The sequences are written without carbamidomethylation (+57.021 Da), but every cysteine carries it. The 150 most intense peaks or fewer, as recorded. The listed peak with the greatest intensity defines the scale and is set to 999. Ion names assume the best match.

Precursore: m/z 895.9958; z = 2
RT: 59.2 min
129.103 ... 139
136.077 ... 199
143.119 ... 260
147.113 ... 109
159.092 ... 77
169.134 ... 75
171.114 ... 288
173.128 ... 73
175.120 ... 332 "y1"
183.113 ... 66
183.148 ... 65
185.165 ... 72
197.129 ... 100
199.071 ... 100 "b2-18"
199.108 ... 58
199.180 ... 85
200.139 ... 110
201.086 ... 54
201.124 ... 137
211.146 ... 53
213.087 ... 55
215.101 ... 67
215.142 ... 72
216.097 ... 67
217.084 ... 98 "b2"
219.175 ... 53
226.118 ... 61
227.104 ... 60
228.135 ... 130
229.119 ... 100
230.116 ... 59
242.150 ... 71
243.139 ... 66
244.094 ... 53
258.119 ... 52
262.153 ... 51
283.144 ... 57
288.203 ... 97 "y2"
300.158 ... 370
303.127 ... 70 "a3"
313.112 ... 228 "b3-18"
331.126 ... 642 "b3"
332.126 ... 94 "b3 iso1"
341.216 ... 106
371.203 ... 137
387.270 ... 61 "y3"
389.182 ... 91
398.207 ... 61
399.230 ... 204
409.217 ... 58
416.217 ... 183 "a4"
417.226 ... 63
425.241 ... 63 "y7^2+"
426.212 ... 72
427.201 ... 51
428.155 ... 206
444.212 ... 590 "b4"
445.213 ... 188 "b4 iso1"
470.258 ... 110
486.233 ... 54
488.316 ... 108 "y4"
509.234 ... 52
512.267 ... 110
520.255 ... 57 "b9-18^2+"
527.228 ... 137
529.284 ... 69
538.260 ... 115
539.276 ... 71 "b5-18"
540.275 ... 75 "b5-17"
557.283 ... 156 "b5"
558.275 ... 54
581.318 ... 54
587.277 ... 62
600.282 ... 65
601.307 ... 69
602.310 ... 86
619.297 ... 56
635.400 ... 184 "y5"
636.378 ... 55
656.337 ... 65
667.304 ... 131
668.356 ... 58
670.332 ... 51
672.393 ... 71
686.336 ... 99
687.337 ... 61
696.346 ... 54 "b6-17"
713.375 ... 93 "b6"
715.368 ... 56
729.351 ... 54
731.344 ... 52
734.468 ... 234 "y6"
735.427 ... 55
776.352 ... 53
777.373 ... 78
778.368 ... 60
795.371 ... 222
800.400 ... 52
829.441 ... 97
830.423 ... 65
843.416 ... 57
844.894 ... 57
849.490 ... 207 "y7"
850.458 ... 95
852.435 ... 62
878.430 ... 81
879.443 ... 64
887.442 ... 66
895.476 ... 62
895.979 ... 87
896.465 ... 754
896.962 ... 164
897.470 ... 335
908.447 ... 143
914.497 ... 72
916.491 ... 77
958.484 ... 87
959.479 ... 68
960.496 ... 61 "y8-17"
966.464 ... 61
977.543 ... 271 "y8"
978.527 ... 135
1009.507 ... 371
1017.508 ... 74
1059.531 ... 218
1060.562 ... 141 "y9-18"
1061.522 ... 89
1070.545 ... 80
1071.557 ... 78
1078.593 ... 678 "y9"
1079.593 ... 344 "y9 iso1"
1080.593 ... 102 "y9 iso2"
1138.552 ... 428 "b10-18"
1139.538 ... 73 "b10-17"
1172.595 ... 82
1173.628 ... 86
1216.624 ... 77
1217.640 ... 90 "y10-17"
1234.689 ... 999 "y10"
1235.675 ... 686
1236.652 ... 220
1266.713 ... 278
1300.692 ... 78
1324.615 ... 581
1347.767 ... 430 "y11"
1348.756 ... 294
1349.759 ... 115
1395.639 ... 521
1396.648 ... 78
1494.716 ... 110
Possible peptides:
1. DTNLIK[Formyl]TQDVFTVIR (0.90)
Mods: formylation on K6; Chemical formula: C79H131N21O26; Backbone bonds with an ion: 13 of 14; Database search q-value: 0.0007; Neutral mass: 1789.977 Da; Residues whose order the peaks leave open: D1-T2

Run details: This sample is of Homo sapiens origin. The enzyme used for digestion was trypsin. Spectra from Q Exactive HF, fragmentation method HCD.